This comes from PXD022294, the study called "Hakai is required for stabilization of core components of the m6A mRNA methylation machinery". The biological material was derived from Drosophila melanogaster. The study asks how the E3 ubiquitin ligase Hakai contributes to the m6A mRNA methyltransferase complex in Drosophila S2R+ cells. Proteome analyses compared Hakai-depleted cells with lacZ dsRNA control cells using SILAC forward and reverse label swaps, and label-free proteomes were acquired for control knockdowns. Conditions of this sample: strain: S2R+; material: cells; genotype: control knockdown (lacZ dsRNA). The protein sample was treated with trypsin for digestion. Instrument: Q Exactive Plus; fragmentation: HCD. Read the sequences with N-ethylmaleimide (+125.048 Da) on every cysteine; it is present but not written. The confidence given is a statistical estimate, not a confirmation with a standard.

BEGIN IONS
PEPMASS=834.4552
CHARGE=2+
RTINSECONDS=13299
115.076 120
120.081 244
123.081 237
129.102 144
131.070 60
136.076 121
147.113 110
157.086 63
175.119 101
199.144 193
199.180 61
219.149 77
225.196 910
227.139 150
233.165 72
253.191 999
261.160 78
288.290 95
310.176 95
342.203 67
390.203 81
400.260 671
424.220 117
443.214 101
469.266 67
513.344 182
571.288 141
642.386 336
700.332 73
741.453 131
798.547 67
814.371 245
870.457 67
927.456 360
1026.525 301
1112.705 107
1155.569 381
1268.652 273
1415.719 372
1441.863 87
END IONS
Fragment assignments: 147.113 y1 +K | 310.176 y2 +Y | 424.220 y3 +N | 571.288 y4 +F | 700.332 y5 +E | 814.371 y6 +N | 927.456 y7 +L | 1026.525 y8 +V | 1155.569 y9 +E | 1268.652 y10 +L | 1415.719 y11 +F | 253.191 b2 +(+26)-LL | 400.260 b3 +F | 513.344 b4 +L | 642.386 b5 +E | 741.453 b6 +V | 129.102 y1-H2O | 225.196 a2 | 233.165 int LF-CO | 261.160 int LF | 342.203 int LEV | 390.203 int FLE | 120.081 immonium F | 136.076 immonium Y
Sequence: (+26)-LLFLEVLNEFNYK
Est. probability: 85%
Modifications: an acetaldehyde adduct on the N-terminus
Calculated monoisotopic mass: 1666.8970 Da
Error: -0.7 ppm
Intensity explained: 80%
Backbone bonds with an ion: 11 of 12
From protein: LD34181p (SA1, Q9VM62)
Protein's organism: Drosophila melanogaster